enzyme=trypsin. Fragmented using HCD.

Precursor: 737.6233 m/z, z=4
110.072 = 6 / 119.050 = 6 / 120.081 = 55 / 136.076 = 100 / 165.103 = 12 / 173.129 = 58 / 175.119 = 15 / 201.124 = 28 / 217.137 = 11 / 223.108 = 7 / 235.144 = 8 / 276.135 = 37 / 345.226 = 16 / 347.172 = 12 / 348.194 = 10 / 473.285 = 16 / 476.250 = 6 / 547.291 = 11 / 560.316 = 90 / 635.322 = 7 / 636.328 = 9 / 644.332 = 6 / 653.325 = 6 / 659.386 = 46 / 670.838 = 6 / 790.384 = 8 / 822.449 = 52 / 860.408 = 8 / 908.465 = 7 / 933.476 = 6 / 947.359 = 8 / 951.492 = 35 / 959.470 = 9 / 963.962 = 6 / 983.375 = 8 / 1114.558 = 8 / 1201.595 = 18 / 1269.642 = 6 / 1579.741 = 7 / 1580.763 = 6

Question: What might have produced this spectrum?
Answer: SLFQAPTGTGTHHAVLQSYEYVSQGLR, 99%

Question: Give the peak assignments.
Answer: 175.119 [y1], 345.226 [y3], 473.285 [y4], 560.316 [y5], 659.386 [y6], 822.449 [y7], 951.492 [y8], 1114.558 [y9], 1201.595 [y10], 201.124 [b2], 348.194 [b3], 476.250 [b4], 547.291 [b5], 933.476 [y8-H2O], 908.465 [b18-H2O++], 173.129 [a2], 276.135 [internal FQ], 347.172 [internal FQA], 110.072 [imm H], 120.081 [imm F], 136.076 [imm Y]

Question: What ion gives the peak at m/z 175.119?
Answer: m/z 175.119 is y1: the last residue (R), charge 1+.